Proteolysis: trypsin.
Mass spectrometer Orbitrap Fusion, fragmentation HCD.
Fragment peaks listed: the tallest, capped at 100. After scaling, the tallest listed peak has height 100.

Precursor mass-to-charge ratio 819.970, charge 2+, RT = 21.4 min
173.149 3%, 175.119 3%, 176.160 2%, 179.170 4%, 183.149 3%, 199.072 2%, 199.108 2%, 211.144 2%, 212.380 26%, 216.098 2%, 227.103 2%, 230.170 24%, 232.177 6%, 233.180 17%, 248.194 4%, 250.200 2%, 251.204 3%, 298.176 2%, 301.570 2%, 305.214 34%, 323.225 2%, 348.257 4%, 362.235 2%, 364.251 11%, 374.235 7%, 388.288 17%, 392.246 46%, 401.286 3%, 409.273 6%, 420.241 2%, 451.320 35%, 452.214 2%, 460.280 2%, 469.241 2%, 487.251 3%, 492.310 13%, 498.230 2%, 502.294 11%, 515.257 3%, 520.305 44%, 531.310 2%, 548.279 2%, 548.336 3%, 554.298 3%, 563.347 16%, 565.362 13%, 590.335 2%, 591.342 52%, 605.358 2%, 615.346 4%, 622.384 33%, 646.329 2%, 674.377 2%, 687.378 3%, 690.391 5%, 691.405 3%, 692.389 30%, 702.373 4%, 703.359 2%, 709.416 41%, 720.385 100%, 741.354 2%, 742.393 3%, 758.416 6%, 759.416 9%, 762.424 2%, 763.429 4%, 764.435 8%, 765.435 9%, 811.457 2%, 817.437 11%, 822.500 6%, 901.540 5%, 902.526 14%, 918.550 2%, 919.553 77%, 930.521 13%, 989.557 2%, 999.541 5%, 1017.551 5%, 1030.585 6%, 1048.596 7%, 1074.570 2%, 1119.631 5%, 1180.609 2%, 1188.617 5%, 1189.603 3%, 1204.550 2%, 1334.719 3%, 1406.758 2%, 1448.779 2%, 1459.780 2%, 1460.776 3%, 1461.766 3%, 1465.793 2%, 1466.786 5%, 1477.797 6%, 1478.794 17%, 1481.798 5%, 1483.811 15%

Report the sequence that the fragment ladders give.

Precursor record: m/z 819.970 | charge 2+ | neutral mass 1637.925 Da.

From a start of water plus a proton (19.018), the y ions read from the C-terminal end:
y1 451.320: +432.302 = K(+304.21)
y2 565.362: +114.042 = N
y3 622.384: +57.022 = G
y4 709.416: +87.032 = S
y5 822.500: +113.084 = L/I
y6 919.553: +97.053 = P
y7 1048.596: +129.043 = E
y8 1119.631: +71.035 = A
From the final y ion to the whole peptide (MH+): 519.30 = a gap that fits N + T, or Q + S, after taking off the terminal +304.21 (order open)

b series, N-terminal end first, starting from the mass of a proton (1.007):
b1 392.246: +391.239 = S with the terminal +304.21
b2 520.305: +128.059 = Q
b3 591.342: +71.037 = A
b4 720.385: +129.043 = E
b5 817.437: +97.052 = P
b6 930.521: +113.084 = L/I
b7 1017.551: +87.030 = S
b8 1074.570: +57.019 = G
b9 1188.617: +114.047 = N
Step from the final b ion to the whole peptide (MH+ - H2O): 432.31 = K(+304.21)

The matched peptide is [TMTpro]-SQAEPLSGNK[TMTpro], calculated mass 1637.923 Da. Note that the steps do not separate L from I.

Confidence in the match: 0.99
Peak annotations: 451.32 y1, 565.36 y2, 622.38 y3, 709.42 y4, 822.50 y5, 919.55 y6, 460.28 y6^2, 1048.60 y7, 1119.63 y8, 392.25 b1, 520.31 b2, 591.34 b3, 720.39 b4, 817.44 b5, 930.52 b6, 1017.55 b7, 1074.57 b8, 1188.62 b9, 548.34 y2-NH3, 605.36 y3-NH3, 691.41 y4-H2O, 692.39 y4-NH3, 901.54 y6-H2O, 902.53 y6-NH3, 1030.59 y7-H2O, 615.35 y9-H2O^2, 502.29 b2-H2O, 702.37 b4-H2O, 703.36 b4-NH3, 999.54 b7-H2O, 364.25 a1, 492.31 a2, 563.35 a3, 989.56 a7, 811.46 prec-NH3^2, 183.15 PL-CO internal, 199.11 EP-CO internal, 211.14 PL internal, 227.10 EP internal, 298.18 PLS internal, 469.24 PLSGN internal, 305.21 intact tag